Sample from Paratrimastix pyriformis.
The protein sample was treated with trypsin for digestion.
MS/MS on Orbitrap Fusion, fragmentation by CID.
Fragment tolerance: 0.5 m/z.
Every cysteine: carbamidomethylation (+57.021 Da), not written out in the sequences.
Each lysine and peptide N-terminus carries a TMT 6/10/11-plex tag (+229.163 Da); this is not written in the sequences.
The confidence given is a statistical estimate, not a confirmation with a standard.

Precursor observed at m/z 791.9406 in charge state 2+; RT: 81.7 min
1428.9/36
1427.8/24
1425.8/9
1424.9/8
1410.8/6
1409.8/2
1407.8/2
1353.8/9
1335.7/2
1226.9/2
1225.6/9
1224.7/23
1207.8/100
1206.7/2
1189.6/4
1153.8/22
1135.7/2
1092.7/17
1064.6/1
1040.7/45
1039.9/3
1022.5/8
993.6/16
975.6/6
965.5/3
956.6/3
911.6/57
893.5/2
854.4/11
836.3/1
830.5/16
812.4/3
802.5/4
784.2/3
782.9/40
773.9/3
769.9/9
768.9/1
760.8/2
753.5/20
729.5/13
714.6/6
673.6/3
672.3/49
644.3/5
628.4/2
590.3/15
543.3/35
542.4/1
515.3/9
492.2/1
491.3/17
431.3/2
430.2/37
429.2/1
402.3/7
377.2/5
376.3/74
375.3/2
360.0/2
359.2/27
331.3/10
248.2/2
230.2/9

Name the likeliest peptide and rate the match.
EAIEGTYVDK (prob. 99%)

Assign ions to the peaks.
331.3 a1, 359.2 b1, 360.0 b1 M+1, 376.3 y1, 377.2 y1 M+1, 402.3 a2, 430.2 b2, 431.3 b2 M+1, 491.3 y2, 492.2 y2 M+1, 515.3 a3, 543.3 b3, 590.3 y3, 644.3 a4, 672.3 b4, 729.5 b5, 753.5 y4, 782.9 parent-H2O++, 802.5 a6, 812.4 b6-H2O, 830.5 b6, 854.4 y5, 893.5 y6-H2O, 911.6 y6, 965.5 a7, 975.6 b7-H2O, 993.6 b7, 1022.5 y7-H2O, 1040.7 y7, 1092.7 b8, 1135.7 y8-H2O, 1153.8 y8, 1189.6 b9-H2O, 1206.7 y9-H2O, 1207.8 b9, 1224.7 y9, 1225.6 y9 M+1

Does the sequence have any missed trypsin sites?
Missed sites: 0.

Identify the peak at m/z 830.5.
The m/z 830.5 peak is b6, meaning the first 6 residues (EAIEGT), charge 1+.